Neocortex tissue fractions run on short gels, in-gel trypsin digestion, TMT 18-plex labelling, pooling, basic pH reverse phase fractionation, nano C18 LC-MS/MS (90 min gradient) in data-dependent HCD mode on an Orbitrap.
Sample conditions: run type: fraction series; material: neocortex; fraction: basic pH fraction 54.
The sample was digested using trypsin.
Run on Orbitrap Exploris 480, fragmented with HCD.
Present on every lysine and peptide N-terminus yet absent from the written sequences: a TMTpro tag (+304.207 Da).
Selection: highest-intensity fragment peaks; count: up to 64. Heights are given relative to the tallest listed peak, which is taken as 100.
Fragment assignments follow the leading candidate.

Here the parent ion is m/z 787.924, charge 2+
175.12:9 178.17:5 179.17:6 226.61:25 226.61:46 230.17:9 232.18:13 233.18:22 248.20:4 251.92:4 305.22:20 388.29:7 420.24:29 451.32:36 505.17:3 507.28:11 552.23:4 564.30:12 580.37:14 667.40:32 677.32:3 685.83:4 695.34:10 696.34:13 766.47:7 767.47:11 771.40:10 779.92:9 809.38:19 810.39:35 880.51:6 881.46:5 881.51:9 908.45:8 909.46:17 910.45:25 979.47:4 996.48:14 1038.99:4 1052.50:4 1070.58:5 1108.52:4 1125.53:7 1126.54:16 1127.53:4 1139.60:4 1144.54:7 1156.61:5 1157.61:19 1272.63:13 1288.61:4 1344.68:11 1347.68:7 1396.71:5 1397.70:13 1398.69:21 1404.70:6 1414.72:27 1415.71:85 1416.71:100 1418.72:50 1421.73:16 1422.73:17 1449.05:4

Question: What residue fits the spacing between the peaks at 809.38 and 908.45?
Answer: A difference of 99.07 is observed; it matches valine (V), residue mass 99.07.

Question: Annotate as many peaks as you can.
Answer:
451.32: y1 +K
580.37: y2 +E
667.40: y3 +S
766.47: y4 +V
880.51: y5 +N
420.24: b1 +D
507.28: b2 +S
564.30: b3 +G
695.34: b4 +M
809.38: b5 +N
908.45: b6 +V
677.32: b4-H2O
305.22: cleaved tag

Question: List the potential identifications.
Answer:
1. DSGMNVSEK [near certain]

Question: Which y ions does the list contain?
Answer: y1, y2, y3, y4 and y5.